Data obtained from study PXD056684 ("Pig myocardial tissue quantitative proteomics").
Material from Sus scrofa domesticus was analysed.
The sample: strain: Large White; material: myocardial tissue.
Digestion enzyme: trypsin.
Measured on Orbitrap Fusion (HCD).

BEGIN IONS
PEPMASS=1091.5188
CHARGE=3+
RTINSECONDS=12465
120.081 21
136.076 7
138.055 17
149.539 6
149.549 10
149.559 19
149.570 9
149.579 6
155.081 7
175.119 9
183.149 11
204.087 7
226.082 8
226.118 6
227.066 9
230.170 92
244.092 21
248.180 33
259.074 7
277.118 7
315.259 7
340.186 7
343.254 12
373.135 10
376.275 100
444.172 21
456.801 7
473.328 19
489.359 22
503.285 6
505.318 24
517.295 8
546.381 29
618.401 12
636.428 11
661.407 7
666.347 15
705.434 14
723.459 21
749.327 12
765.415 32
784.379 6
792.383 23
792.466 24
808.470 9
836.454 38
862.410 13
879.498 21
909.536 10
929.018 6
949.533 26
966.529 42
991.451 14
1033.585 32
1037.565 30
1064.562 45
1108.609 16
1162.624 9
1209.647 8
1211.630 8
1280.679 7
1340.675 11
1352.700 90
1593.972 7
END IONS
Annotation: 120.08 = immonium F; 226.12 = internal PGA; 230.17 = whole tag; 340.19 = internal PLE; 376.28 = y1; 489.36 = y2; 517.30 = y8++; 546.38 = y3; 661.41 = y4; 749.33 = b4; 808.47 = y5; 862.41 = b5; 991.45 = b6; 1033.59 = y8; 1162.62 = y9
Putative IDs:
  (+229.16)-NMNC(+57.02)IEM(+15.99)GGNPLENSGFEPGAFDGLK(+229.16) [very likely]
PTMs: a TMT 6/10/11-plex tag on the N-terminus, carbamidomethylation on C4, oxidation on M7 and a TMT 6/10/11-plex tag on K26 | Theoretical neutral mass: 3271.5354 Da | Precursor mass error: -0.2 ppm | Share of listed intensity explained: 32% | Bond coverage: 10 of 25 | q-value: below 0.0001 | Neutral mass: 3271.535 Da | Stretches of unproven order: N1-C4, M7-F17, P19-A21